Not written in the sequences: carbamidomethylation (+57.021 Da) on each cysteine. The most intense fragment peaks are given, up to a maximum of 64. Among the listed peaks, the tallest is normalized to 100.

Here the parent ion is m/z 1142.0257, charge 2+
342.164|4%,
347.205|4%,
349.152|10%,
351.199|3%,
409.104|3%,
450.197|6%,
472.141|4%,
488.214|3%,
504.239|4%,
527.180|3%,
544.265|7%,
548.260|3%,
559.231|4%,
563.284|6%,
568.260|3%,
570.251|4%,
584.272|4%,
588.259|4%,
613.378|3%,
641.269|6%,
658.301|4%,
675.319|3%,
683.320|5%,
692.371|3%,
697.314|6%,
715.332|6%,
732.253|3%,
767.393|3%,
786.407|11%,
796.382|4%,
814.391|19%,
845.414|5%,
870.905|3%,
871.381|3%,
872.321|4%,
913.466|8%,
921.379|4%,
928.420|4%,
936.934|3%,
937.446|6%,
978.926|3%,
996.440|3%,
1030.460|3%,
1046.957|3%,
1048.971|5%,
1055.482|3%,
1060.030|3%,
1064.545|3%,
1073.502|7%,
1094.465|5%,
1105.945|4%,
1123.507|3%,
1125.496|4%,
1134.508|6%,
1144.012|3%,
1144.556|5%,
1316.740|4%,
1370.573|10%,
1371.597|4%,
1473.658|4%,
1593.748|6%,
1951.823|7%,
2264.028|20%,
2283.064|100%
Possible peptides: {"EVVTDNGVVCSCTNGKLTCLG": "very high"}
PTMs: only the fixed ones; Formula: C91H155N27O35S3; Explained intensity: 27%; Cleavages seen: 10 of 20; Species: Mus musculus; Precursor neutral mass: 2282.037 Da; Residues the ladder does not order: E1-D5, C12-K16, C19-G21
Matched peaks: b8 814.391; y3 349.152; y12 1370.573; b9 913.466; b5 544.265; b10 1073.502; y4 450.197; y5 563.284; b7 715.332; b6-17 641.269; b7-18 697.314; y8-17 845.414; b8-18 796.382; b6 658.301; y10 1123.507; b10-18 1055.482

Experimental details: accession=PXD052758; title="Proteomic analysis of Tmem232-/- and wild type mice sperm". The analysed material came from Mus musculus. Experimental condition: material: sperm from caudal epididymis; time: 8 weeks old; multiplexed genotypes: Tmem232 knockout and wild type. Protein cleavage by trypsin. The instrument was timsTOF Pro. Fragment peaks have been charge-reduced to 1+ wherever their charge could be determined.